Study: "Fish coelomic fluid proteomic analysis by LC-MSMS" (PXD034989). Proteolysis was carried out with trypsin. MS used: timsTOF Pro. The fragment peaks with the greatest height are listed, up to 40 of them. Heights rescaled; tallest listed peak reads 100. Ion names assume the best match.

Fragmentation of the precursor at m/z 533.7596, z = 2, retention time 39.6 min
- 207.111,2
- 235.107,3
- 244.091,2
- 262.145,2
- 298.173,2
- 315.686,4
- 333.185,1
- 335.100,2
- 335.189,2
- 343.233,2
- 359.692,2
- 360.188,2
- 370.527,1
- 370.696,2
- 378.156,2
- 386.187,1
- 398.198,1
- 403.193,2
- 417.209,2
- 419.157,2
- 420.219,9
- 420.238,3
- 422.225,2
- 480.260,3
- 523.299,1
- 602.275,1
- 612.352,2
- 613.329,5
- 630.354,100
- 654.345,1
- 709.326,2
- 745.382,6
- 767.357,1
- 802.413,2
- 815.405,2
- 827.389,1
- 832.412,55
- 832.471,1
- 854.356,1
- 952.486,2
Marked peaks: 333.185 = y3 +SAR | 420.219 = y4 +S | 630.354 = y6 +PL | 745.382 = y7 +D | 832.412 = y8 +S | 235.107 = b2 +SF | 403.193 = y4-NH3 | 613.329 = y6-NH3 | 419.157 = b4-H2O | 207.111 = a2 | 298.173 = PLS internal
Match: SFSDPLSSAR (prob. 99%)
PTMs: none; Error: -4.2 ppm; Bonds covered: 5 of 9; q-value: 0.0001; Protein match: Interleukin-27 subunit beta-like (ebi3, A0A8C1VCE2)